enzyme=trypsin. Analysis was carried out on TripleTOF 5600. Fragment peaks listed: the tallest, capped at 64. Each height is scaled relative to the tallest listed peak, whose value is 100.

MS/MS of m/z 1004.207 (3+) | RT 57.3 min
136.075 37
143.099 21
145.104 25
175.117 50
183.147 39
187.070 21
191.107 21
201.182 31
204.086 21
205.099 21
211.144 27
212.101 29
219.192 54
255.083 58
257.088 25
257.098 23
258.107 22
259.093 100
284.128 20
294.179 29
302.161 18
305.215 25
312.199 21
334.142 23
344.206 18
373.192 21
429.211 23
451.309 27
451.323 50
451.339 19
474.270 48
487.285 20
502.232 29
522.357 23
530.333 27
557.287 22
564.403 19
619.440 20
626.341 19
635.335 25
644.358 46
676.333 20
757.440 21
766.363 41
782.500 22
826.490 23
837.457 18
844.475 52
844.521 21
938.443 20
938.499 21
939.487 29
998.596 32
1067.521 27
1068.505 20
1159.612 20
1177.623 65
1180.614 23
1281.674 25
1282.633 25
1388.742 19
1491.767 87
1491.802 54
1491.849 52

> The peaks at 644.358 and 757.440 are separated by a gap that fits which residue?
For a gap of 113.082, the match is leucine or isoleucine (L/I), with residue mass 113.084.

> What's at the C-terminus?
The residue is arginine (R).

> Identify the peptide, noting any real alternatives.
(itraq8)-PQNLSFGEAASLPLTIETAYEGLER, 99%

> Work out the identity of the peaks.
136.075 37 immonium Y
143.099 21 ?
145.104 25 ?
175.117 50 y1+
183.147 39 ?
187.070 21 ?
191.107 21 ?
201.182 31 ?
204.086 21 ?
205.099 21 ?
211.144 27 ?
212.101 29 ?
219.192 54 ?
255.083 58 ?
257.088 25 ?
257.098 23 ?
258.107 22 int. GEA
259.093 100 ?
284.128 20 ?
294.179 29 ?
302.161 18 y5++
305.215 25 ?
312.199 21 ?
334.142 23 ?
344.206 18 ?
373.192 21 ?
429.211 23 ?
451.309 27 ?
451.323 50 ?
451.339 19 ?
474.270 48 y4+
487.285 20 ?
502.232 29 ?
522.357 23 ?
530.333 27 b2+
557.287 22 ?
564.403 19 ?
619.440 20 ?
626.341 19 b3-H2O+
635.335 25 ?
644.358 46 b3+
676.333 20 ?
757.440 21 b4+
766.363 41 y6+
782.500 22 ?
826.490 23 ?
837.457 18 y15-H2O++
844.475 52 b5+
844.521 21 ?
938.443 20 y8+
938.499 21 ?
939.487 29 ?
998.596 32 ?
1067.521 27 y9+
1068.505 20 ?
1159.612 20 b8-H2O+
1177.623 65 b8+
1180.614 23 ?
1281.674 25 ?
1282.633 25 ?
1388.742 19 ?
1491.767 87 y13+
1491.802 54 ?
1491.849 52 ?

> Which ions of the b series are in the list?
b2, b3, b4, b5 and b8.

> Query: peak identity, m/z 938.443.
m/z 938.443 is y8+: the last 8 residues (TAYEGLER), charge 1+.

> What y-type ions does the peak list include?
y1, y4, y5, y6, y8, y9 and y13.